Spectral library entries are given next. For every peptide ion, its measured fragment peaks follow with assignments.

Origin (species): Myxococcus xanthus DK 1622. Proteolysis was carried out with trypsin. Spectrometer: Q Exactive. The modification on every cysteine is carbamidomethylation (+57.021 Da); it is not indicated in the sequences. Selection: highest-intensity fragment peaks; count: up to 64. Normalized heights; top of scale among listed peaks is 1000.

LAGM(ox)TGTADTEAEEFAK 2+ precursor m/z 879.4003
124.040, 298; 129.102, 213 y1-H2O; 130.086, 148 y1-NH3; 141.066, 76; 147.113, 370 y1
157.134, 246 a2; 175.119, 562; 185.129, 379 b2; 188.037, 268; 201.087, 51 int(EA)
205.065, 410 int(GM(ox)); 215.139, 72; 218.150, 370 y2; 228.134, 50; 242.150, 807 b3
243.134, 158; 249.090, 61 int(M(ox)T); 276.102, 226 int(AGM(ox)); 288.101, 180 int(GM(ox)T-H2O); 288.203, 56
297.192, 313; 304.096, 80; 306.111, 199 int(GM(ox)T); 359.138, 133; 365.220, 421 y3
377.151, 175 int(AGM(ox)T); 389.186, 349 b4; 465.250, 59; 472.222, 153 b5-H2O; 483.253, 56 b6-CH4SO
494.259, 343 y4; 499.194, 55; 529.244, 53 b6-H2O; 548.223, 51; 623.306, 252 y5
630.290, 79 b7-H2O; 676.304, 194 y13-H2O 2+; 694.337, 423 y6; 746.325, 61; 755.344, 64
769.324, 77; 778.330, 144 y15-H2O 2+; 823.382, 186 y7; 829.887, 54; 870.392, 75 prec-H2O 2+
870.897, 140 prec-H2O 2+ M+1; 924.436, 507 y8; 1015.513, 188; 1016.517, 331; 1039.455, 748 y9
1103.560, 156; 1110.496, 721 y10; 1164.116, 66; 1211.542, 434 y11; 1216.596, 81
1218.617, 55; 1250.554, 141 y12-H2O; 1268.565, 1000 y12; 1288.637, 73; 1352.603, 69
1369.609, 882 y13; 1509.675, 52 y15-CH4SO; 1573.649, 55; 1574.728, 52
Reliability: 0.99

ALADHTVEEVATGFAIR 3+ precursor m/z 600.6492
129.102, 85; 131.082, 67 int(TG-CO); 136.076, 88; 143.118, 55 int(VA-CO); 145.097, 58 int(AT-CO)
155.082, 56 int(AT-H2O); 157.134, 362 a2; 158.093, 58 y1-NH3; 159.077, 81 int(TG); 171.113, 138 int(VA)
173.092, 63 int(AT); 175.119, 391 y1; 185.129, 189 b2; 185.164, 50; 187.072, 110 int(AD)
197.129, 73; 201.123, 86 int(TV); 212.103, 53; 215.139, 848; 229.118, 71 int(VE)
243.134, 1000; 259.091, 65 int(EE); 271.177, 64 y2-NH3; 276.135, 46 int(GFA); 286.139, 59
288.203, 96 y2; 300.155, 136 int(LAD); 342.213, 55 y3-NH3; 359.204, 57 y7-H2O 2+; 359.241, 218 y3
411.186, 51; 425.176, 52 int(ADHT); 430.277, 157; 474.266, 47; 483.731, 91 b9 2+
506.308, 221 y4; 508.251, 59 b5; 559.321, 286; 563.331, 646 y5; 603.310, 99
609.297, 117 b6; 653.290, 50; 658.389, 353; 664.378, 629 y6; 690.356, 78 b7-H2O
708.368, 124 b7; 717.404, 231 y7-H2O; 735.415, 596 y7; 782.332, 116; 787.432, 167
816.482, 50; 834.481, 66 y8; 837.409, 227 b8; 844.452, 784; 938.459, 54 a9
948.442, 95 b9-H2O; 957.536, 841; 966.452, 619 b9; 972.423, 69; 1065.520, 120 b10
1085.505, 48; 1086.577, 158; 1087.594, 75; 1165.582, 47
Reliability: 0.99

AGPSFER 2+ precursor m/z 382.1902
70.066, 1000 P immonium; 72.082, 71; 74.061, 10; 84.045, 13 E-H2O immonium; 84.081, 38
86.097, 123; 101.071, 134 a2; 110.072, 14; 112.087, 14 R-NH3 immonium; 119.049, 25
120.081, 32 F immonium; 127.087, 122 int(GP-CO); 129.066, 150 b2; 129.102, 54; 130.086, 12
136.076, 523; 147.044, 61; 147.113, 50; 155.081, 107 int(GP); 157.097, 86 int(PS-CO)
175.119, 137 y1; 181.097, 91; 185.092, 62 int(PS); 187.143, 42; 211.108, 11
226.119, 13 b3; 228.134, 70; 228.249, 11; 242.113, 12 int(GPS); 246.158, 11
246.179, 58; 260.628, 25 y4-H2O 2+; 275.103, 11; 287.135, 12 y2-NH3; 292.129, 40
304.162, 45 y2; 318.161, 481 y5 2+; 337.665, 33 y6-H2O 2+; 339.165, 51; 346.670, 30 y6 2+
357.214, 14; 374.242, 14; 451.230, 190 y3; 473.306, 85; 520.251, 40 y4-H2O
538.262, 519 y4; 548.245, 29; 584.340, 90; 601.367, 38; 617.306, 12 y5-H2O
635.315, 145 y5; 692.334, 63 y6
Reliability: 0.99